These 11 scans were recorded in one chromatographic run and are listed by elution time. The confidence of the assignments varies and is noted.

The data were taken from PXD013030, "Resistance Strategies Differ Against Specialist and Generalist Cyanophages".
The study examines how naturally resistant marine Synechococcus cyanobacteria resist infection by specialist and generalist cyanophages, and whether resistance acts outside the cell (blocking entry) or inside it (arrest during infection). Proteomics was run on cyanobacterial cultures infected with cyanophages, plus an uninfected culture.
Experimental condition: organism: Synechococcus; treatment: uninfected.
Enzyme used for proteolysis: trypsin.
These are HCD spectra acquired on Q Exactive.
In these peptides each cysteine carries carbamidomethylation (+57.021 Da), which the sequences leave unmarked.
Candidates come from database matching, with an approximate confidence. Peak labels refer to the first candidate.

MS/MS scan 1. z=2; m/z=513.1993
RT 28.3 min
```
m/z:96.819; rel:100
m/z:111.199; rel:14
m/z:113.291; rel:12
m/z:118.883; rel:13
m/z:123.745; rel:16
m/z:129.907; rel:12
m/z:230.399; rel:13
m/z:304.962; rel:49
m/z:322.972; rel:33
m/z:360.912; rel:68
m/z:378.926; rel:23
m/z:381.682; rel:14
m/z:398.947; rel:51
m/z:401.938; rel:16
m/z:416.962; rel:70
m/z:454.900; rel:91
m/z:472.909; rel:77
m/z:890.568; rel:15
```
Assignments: none
Best match: no peptide assigned

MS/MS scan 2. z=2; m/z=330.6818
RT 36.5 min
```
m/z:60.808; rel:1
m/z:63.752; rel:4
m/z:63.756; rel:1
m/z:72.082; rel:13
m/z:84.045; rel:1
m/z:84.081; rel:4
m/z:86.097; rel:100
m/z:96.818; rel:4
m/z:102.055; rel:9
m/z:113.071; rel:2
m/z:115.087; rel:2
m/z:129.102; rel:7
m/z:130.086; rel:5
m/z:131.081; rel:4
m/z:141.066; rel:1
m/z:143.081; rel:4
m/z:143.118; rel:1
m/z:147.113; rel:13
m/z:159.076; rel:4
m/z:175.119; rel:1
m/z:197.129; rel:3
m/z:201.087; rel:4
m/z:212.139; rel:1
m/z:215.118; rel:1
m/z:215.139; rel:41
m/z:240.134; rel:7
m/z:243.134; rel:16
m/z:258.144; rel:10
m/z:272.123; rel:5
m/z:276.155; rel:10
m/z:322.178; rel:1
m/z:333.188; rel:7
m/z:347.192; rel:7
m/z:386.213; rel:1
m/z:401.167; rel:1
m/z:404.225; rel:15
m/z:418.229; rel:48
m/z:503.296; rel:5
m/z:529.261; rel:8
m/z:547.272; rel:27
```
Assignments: none
Best match: none found

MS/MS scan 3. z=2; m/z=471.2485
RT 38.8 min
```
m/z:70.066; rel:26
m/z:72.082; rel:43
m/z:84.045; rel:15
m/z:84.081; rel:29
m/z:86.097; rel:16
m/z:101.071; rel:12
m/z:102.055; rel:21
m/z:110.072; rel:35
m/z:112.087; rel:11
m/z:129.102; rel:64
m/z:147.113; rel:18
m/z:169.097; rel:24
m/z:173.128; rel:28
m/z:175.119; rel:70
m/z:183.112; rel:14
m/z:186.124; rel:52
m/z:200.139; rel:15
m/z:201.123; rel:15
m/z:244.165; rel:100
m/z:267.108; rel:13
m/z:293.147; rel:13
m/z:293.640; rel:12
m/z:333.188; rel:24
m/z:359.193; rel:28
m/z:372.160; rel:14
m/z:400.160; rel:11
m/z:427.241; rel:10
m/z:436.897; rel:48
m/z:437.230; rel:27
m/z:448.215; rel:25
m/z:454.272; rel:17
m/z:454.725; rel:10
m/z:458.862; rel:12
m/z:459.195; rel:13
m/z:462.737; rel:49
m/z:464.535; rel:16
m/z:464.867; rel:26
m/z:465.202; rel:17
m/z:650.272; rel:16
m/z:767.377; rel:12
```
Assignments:
175.119: y(1)+ +R
427.241: b(4)+
767.377: b(7)+ +PQD
462.737: prec-NH3++
70.066: immonium P
84.045: immonium Q-NH3
101.071: immonium Q
112.087: immonium R-NH3
Best match: RAQAPQDR, 0.30

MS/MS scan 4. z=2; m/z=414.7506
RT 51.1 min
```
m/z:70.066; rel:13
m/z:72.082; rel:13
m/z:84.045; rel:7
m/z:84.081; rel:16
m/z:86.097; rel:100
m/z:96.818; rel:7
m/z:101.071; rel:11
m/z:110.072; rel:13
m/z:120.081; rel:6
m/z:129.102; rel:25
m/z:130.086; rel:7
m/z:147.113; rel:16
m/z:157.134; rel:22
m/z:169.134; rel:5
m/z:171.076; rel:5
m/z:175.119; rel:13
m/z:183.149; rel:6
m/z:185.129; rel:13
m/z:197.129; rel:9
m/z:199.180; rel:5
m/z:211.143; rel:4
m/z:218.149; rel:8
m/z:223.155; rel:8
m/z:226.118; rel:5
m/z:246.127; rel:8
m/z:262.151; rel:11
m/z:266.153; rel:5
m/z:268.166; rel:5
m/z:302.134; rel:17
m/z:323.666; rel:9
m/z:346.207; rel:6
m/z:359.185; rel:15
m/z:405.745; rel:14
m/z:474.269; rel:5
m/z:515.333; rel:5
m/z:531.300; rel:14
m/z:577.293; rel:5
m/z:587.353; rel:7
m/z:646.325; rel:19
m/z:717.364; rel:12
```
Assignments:
147.113: y(1)+ +K
346.207: y(3)+ +AQ
474.269: y(4)+ +Q
587.353: y(5)+ +L
129.102: y(1)-H2O+
130.086: y(1)-NH3+
101.071: a(1)+
405.745: prec-H2O++
84.045: immonium Q-NH3
84.081: immonium K-NH3
86.097: immonium L/I
Best match: QLLQAQK, 0.75

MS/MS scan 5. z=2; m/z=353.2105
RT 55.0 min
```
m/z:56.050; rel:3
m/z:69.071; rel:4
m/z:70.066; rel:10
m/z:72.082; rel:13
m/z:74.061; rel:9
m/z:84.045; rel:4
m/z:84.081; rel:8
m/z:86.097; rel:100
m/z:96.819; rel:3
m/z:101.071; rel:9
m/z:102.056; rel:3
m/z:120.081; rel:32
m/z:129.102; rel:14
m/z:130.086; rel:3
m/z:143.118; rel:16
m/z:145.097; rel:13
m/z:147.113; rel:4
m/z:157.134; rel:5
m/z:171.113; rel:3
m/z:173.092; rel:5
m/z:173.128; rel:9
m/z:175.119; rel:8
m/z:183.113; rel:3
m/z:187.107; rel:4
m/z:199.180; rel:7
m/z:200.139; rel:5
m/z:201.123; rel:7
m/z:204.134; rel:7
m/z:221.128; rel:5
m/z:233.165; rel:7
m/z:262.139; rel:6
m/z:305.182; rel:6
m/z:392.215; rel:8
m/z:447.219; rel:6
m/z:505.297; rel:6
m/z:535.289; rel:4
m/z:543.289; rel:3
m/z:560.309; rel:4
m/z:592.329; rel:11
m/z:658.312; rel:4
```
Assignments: none
Best match: no peptide assigned

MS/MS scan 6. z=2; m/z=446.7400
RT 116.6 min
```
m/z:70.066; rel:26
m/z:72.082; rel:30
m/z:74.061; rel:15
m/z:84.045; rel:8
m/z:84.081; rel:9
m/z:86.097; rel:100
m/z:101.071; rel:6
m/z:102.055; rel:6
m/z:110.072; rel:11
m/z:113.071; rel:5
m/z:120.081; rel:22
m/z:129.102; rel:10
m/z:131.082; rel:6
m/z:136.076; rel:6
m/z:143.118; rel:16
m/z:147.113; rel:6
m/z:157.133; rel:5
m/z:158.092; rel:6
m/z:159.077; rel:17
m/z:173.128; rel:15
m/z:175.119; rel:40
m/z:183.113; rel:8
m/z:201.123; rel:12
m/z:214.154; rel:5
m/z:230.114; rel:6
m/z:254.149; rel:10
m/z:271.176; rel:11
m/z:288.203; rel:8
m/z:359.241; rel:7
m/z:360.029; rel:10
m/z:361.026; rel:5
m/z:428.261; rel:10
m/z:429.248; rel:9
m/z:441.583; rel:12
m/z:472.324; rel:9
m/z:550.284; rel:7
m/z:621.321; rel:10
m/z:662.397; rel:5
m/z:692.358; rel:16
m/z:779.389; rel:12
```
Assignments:
175.119: y(1)+ +R
621.321: y(4)+ +M[Oxidation]LW
692.358: y(5)+ +A
201.123: b(2)+ +SL
158.092: y(1)-NH3+
183.113: b(2)-H2O+
254.149: b(3)-H2O+
173.128: a(2)+
86.097: immonium L/I
Best match: SLAM[Oxidation]LWR, 0.50

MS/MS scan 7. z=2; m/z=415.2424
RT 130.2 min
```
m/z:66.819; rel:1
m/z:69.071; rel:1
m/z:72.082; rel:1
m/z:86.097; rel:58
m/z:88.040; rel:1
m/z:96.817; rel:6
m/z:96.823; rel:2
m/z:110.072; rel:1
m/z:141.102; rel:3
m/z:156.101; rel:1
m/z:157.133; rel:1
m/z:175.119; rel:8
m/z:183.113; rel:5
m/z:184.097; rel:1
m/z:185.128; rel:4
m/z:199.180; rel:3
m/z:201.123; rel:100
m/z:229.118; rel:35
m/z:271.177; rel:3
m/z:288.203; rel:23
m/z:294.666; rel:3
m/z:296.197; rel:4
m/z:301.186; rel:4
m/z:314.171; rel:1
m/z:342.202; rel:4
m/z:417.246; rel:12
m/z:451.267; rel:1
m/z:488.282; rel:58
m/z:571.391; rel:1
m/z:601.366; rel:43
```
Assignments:
175.119: y(1)+ +R
288.203: y(2)+ +I
417.246: y(3)+ +E
488.282: y(4)+ +A
601.366: y(5)+ +I
301.186: y(5)++
229.118: b(2)+ +DL
342.202: b(3)+ +I
271.177: y(2)-NH3+
88.040: a(1)+
201.123: a(2)+
157.133: int(IA-CO)
185.128: int(IA)
314.171: int(IAE)
86.097: immonium L/I
Best match: DLIAEIR, 0.75

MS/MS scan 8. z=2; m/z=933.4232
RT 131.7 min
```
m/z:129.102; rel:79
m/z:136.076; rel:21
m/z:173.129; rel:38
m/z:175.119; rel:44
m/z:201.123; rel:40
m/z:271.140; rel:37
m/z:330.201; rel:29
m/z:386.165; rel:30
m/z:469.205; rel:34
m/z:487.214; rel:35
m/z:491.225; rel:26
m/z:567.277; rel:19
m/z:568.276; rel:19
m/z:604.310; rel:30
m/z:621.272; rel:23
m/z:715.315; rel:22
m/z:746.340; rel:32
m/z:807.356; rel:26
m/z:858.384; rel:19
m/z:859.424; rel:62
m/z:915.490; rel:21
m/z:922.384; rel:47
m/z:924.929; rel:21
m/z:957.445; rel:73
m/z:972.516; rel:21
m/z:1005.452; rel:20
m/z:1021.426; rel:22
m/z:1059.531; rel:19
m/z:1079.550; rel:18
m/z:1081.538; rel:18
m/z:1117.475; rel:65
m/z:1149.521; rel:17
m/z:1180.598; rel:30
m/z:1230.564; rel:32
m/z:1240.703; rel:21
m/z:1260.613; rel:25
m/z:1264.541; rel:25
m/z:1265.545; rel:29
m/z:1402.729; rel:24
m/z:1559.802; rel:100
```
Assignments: none
Best match: no reliable match

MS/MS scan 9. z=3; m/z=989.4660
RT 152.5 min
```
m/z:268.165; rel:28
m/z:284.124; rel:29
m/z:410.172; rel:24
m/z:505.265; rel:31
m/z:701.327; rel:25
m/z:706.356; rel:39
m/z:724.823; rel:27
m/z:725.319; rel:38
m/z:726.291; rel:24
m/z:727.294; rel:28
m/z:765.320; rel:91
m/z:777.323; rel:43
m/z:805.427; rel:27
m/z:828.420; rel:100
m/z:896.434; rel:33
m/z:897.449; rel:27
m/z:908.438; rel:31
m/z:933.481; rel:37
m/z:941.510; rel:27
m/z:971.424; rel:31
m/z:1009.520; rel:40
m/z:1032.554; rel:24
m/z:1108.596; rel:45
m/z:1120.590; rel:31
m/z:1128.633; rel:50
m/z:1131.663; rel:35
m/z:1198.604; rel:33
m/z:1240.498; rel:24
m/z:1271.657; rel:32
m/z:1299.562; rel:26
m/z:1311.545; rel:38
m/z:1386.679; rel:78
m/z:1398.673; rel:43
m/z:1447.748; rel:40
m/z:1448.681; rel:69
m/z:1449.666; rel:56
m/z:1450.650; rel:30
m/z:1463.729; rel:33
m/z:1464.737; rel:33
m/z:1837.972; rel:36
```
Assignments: none
Best match: unidentified

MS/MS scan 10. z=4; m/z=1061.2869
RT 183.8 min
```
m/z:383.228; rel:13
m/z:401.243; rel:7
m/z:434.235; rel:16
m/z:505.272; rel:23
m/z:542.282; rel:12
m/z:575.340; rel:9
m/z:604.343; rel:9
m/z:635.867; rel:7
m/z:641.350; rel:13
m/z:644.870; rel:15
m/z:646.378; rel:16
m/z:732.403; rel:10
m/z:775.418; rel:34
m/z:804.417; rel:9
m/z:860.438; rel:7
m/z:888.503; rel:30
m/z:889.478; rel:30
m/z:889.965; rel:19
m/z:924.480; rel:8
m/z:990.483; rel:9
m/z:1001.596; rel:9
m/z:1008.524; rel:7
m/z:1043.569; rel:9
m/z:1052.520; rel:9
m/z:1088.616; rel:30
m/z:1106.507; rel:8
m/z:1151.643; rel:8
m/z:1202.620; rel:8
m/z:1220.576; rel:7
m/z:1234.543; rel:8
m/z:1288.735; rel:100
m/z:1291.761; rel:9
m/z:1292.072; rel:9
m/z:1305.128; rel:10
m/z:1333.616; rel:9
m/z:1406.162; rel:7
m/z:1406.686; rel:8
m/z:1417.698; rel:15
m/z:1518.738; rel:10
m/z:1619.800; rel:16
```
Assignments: none
Best match: no peptide assigned

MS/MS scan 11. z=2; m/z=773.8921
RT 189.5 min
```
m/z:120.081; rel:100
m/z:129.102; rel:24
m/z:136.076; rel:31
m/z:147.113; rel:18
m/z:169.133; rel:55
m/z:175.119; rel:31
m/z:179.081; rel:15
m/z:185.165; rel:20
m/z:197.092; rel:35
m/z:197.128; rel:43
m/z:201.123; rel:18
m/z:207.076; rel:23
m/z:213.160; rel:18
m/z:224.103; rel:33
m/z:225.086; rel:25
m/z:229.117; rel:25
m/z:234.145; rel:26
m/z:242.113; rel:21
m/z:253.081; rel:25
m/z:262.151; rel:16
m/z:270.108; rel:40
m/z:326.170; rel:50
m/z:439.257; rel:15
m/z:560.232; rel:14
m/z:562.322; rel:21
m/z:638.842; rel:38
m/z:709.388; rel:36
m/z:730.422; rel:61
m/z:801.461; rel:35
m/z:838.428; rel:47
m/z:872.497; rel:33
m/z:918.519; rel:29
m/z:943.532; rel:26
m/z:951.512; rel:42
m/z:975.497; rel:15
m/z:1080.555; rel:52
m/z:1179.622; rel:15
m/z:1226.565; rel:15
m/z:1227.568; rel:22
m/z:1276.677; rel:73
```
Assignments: none
Best match: no confident match
Part of the spectrum fits: VEAGAGAGAGIGDEAFAAAGAQLVSR [z=3] - y(1)+ 175.119, b(2)+ 229.117, y(2)+ 262.151, y(7)+ 730.422, y(8)+ 801.461, y(9)+ 872.497, y(10)+ 943.532, b(15)+ 1226.565